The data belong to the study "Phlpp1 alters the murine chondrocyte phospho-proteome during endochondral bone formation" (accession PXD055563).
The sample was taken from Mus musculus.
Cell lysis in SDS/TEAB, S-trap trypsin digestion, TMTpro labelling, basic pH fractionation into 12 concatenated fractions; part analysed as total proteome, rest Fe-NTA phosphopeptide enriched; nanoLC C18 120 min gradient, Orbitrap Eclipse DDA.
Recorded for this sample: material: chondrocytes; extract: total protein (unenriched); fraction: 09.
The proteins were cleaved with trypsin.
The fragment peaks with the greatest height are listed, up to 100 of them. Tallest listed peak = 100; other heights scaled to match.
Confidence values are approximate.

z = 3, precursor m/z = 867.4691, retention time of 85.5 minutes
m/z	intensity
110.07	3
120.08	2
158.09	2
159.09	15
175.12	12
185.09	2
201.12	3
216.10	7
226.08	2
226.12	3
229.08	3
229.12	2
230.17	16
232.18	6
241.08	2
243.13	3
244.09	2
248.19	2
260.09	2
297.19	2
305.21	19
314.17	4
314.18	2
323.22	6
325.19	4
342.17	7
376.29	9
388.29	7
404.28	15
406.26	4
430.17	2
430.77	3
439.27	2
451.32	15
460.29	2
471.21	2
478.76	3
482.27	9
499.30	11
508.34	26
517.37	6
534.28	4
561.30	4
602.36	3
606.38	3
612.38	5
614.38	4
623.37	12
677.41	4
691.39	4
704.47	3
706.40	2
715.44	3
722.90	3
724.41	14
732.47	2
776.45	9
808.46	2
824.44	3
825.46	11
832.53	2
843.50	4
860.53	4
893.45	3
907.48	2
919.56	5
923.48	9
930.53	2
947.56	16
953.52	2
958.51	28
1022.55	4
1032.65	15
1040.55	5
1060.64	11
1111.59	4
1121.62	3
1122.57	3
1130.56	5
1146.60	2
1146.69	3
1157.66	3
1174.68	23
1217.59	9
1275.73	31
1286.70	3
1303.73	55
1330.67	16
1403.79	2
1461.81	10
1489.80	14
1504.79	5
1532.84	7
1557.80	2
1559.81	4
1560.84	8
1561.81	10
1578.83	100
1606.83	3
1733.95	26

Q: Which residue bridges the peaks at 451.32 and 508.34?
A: The difference is 57.02, which corresponds to glycine (G), residue mass 57.02.

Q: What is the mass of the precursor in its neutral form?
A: 2599.385 Da, obtained as 3 × (m/z − 1.00728).

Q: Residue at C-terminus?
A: Residue: lysine (K).

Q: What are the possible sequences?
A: (+304.21)-RSALQSINEWASQTTDGK(+304.21) 99%

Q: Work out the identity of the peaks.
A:
159.09,immonium W
305.21,whole tag
430.17,int NEW
430.77,b5(2+)
451.32,y1
508.34,y2
602.36,b3-NH3
623.37,y3
704.47,a4
706.40,y4-H2O
715.44,b4-NH3
724.41,y4
732.47,b4
824.44,b12(2+)
825.46,y5
832.53,a5
843.50,b5-NH3
860.53,b5
919.56,a6
930.53,b6-NH3
947.56,b6
953.52,y6
1022.55,y7-H2O
1032.65,a7
1040.55,y7
1060.64,b7
1111.59,y8
1146.69,a8
1157.66,b8-NH3
1174.68,b8
1275.73,a9
1286.70,b9-NH3
1303.73,b9
1461.81,a10
1489.80,b10
1532.84,a11
1560.84,b11

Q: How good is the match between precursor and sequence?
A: theoretical_mz=867.4690; error=+0.1 ppm.

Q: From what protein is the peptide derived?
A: Serpin H1 (Serpinh1, P19324), residues 166 to 183.